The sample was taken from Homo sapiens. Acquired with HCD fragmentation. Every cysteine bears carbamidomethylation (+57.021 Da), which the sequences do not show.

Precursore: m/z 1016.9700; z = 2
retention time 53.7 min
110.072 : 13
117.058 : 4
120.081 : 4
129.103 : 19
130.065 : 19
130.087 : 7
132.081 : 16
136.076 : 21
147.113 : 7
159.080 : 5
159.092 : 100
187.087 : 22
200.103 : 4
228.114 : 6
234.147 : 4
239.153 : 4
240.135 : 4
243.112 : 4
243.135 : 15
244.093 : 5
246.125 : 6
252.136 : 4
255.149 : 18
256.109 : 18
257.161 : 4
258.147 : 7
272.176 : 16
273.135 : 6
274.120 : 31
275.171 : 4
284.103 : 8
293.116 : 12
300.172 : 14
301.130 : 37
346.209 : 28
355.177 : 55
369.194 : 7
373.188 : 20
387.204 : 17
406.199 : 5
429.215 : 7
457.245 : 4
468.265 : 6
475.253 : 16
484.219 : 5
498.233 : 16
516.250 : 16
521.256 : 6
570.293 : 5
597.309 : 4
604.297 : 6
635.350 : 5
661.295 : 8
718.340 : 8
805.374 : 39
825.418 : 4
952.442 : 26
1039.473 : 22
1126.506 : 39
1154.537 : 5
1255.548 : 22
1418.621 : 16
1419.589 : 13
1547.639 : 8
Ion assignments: 147.113 (y1+ +K), 275.171 (y2+ +Q), 346.209 (y3+ +A), 475.253 (y4+ +E), 604.297 (y5+ +E), 718.340 (y6+ +N), 805.374 (y7+ +S), 952.442 (y8+ +F), 1039.473 (y9+ +S), 1126.506 (y10+ +S), 1255.548 (y11+ +E), 1418.621 (y12+ +Y), 373.188 (b3+ +VSW), 129.103 (y1-H2O+), 130.087 (y1-NH3+), 257.161 (y2-H2O+), 258.147 (y2-NH3+), 457.245 (y4-H2O+), 355.177 (b3-H2O+), 468.265 (b4-H2O+), 597.309 (b5-H2O+), 200.103 (int. AQ), 243.135 (int. LE), 244.093 (int. NE), 246.125 (int. SW-CO), 256.109 (int. SW-H2O), 272.176 (int. WL-CO), 274.120 (int. SW), 293.116 (int. EY), 300.172 (int. WL), 369.194 (int. SWL-H2O), 387.204 (int. SWL), 406.199 (int. LEY), 429.215 (int. WLE), 516.250 (int. SWLE), 120.081 (imm. F), 136.076 (imm. Y), 159.092 (imm. W)
Putative peptide: VSWLEYESSFSNEEAQK
Estimated confidence: probable
Modifications: none; Chemical formula: C90H129N21O33; Precursor error: +9.5 ppm; Explained intensity: 73%; Bonds covered: 13 of 16; Taxon: Homo sapiens